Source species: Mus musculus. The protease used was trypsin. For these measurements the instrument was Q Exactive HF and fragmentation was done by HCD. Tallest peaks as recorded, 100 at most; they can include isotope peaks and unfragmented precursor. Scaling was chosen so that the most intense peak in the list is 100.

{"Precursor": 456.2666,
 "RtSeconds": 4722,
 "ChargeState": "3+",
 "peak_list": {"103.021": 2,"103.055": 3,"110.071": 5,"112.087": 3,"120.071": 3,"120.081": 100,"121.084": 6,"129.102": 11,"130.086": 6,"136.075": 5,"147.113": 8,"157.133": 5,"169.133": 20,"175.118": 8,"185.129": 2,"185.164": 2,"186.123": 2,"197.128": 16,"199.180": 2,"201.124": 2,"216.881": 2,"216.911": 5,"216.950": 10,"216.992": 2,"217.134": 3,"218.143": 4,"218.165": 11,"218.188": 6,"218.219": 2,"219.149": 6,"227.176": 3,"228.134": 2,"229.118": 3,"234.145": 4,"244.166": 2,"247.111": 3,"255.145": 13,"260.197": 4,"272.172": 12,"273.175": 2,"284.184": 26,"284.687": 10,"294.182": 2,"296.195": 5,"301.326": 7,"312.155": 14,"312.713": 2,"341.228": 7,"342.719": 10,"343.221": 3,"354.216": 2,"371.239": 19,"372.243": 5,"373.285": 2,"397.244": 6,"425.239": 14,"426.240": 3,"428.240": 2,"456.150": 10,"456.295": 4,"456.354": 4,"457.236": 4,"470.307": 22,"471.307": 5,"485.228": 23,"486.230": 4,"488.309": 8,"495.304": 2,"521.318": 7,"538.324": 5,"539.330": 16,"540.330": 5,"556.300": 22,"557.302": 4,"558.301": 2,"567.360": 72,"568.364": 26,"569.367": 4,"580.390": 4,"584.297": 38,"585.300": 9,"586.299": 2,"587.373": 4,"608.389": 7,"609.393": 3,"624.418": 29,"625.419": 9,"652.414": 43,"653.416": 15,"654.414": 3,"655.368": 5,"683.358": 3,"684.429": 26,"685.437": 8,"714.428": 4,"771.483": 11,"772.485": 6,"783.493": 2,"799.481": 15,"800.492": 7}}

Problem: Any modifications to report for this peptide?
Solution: Modifications to report: none.

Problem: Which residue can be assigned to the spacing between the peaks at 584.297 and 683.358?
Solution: The spacing comes out at 99.061. That corresponds to valine (V), residue mass 99.068.

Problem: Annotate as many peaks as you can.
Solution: 112.087 [Imm-R-NH3]; 129.102 [y1-H2O+]; 130.086 [y1-NH3+]; 147.113 [y1+]; 260.197 [y2+]; 342.719 [y6++]; 343.221 [y6++ isotope]; 373.285 [y3+]; 457.236 [a5+]; 485.228 [b5+]; 486.230 [b5+ isotope]; 488.309 [y4+]; 556.300 [a6+]; 557.302 [a6+ isotope]; 558.301 [a6+ 2nd isotope]; 584.297 [b6+]; 585.300 [b6+ isotope]; 586.299 [b6+ 2nd isotope]; 587.373 [y5+]; 655.368 [a7+]; 683.358 [b7+]; 684.429 [y6+]; 685.437 [y6+ isotope]; 783.493 [y7+]

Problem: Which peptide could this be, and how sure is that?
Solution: RCPGAVVPVDLLK, 0.99